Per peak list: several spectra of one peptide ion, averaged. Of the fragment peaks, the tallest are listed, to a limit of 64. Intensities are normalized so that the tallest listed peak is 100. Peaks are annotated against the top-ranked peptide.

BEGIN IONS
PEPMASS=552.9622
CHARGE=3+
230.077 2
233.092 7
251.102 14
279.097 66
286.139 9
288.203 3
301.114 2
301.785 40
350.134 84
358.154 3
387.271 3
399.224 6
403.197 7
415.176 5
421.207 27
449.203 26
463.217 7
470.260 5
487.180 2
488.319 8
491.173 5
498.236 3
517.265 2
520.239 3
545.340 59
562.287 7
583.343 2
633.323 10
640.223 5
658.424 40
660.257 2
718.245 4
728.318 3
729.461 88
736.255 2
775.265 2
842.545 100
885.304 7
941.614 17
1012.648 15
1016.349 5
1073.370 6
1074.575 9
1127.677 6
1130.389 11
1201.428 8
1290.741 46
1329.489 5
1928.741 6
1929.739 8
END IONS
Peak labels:
288.20: y(2) +IR
387.27: y(3) +V
488.32: y(4) +T
545.34: y(5) +G
658.42: y(6) +L
729.46: y(7) +A
842.55: y(8) +I
941.61: y(9) +V
1012.65: y(10) +A
1127.68: y(11) +D
1290.74: y(12) +Y
251.10: internal-YD-CO
279.10: internal-YD
286.14: internal-DAV
350.13: internal-YDA
399.22: internal-DAVI
449.20: internal-YDAV
Assignment: T[Phospho]GKYDAVIALGTVIR (prob. 0.70); TGKY[Phospho]DAVIALGTVIR (prob. 0.25)

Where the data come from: The sample was obtained from Escherichia coli. Peptides were fragmented with HCD.